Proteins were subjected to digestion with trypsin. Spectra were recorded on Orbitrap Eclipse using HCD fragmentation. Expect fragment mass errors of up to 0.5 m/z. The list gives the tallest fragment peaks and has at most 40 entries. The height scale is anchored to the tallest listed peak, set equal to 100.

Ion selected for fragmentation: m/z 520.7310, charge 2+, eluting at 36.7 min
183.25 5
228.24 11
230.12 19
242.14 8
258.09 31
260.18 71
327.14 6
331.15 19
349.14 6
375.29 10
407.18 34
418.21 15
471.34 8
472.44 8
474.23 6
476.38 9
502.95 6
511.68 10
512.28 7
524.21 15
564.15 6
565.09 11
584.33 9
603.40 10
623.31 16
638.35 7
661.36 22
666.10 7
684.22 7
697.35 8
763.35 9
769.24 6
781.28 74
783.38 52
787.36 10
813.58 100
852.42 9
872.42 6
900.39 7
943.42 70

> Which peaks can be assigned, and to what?
y2 = 260.18 | y3 = 375.29 | y4 = 476.38 | y5 = 623.31 | y6 = 783.38 | y7 = 943.42 | b2 = 258.09 | b3 = 418.21 | b4 = 565.09 | b6 = 781.28 | y2-H2O = 242.14 | b6-H2O = 763.35 | a2 = 230.12 | a5 = 638.35 | prec-H2O(2+) = 511.68

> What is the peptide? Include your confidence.
PC(cam)C(cam)FTDLK
Confidence: 99%
Also possible: none close

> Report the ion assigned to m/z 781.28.
m/z: 781.28 | Ion: b6 | Description: the first 6 residues (PCCFTD), charge 1+

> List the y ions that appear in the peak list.
y2, y3, y4, y5, y6 and y7.

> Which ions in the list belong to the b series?
b2, b3, b4 and b6.

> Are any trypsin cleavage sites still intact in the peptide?
None.